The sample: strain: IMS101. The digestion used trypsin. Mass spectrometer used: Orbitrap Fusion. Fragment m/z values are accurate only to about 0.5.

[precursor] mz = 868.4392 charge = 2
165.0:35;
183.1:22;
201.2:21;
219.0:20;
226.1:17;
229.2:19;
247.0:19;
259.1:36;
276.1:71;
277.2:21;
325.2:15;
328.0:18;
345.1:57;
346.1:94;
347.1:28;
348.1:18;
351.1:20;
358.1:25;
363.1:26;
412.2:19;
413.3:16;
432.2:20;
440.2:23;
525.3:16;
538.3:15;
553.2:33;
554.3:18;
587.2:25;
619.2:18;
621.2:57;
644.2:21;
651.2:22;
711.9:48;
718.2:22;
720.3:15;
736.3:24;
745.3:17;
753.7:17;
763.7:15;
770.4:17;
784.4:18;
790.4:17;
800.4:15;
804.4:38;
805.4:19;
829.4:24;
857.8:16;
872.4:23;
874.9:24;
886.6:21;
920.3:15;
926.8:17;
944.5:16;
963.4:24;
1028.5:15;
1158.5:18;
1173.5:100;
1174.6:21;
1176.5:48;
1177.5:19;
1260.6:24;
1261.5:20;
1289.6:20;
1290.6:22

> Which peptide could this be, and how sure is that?
FQSLSPINLDSC[+57.0215]QVK
Posterior probability: 99%

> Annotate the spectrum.
- 1173.5: y10
- 346.1: b3-NH3
- 276.1: b2
- 345.1: b3-H2O
- 621.2: y5
- 259.1: b2-NH3
- 363.1: b3
- 587.2: y10^2
- 736.3: y6
- 963.4: y8
- 1260.6: y11
- 718.2: y6-H2O
- 1174.6: y10 M+1
- 1261.5: y11 M+1